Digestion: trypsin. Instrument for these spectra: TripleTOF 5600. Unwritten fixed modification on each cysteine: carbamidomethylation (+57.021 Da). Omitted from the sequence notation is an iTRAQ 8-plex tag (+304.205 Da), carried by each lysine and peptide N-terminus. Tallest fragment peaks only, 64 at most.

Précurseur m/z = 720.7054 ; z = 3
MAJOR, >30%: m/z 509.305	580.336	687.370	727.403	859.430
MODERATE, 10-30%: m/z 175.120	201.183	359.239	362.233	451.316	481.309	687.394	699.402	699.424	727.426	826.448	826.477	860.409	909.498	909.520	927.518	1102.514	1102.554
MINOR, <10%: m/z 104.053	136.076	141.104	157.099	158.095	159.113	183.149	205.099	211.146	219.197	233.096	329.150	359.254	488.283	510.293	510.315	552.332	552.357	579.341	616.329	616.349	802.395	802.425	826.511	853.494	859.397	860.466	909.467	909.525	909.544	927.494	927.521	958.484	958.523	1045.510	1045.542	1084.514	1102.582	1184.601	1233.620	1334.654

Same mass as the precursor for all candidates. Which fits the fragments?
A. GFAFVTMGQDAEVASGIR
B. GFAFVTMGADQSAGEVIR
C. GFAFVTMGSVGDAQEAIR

The peptide is GFAFVTMGSVGDAQEAIR (C).

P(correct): 0.99
Assignments:
104.053	M immonium
158.095	y1-17
175.120	y1
205.099	int(TM-28)
233.096	int(TM)
359.239	y3
362.233	b1
481.309	a2
488.283	y4
509.305	b2
580.336	b3
616.349	y5
687.370	y6
727.403	b4
802.395	y7
826.477	b5
859.430	y8
909.520	b6-18
927.521	b6
958.484	y9
1045.542	y10
1102.554	y11
1184.601	b9-18
1334.654	y13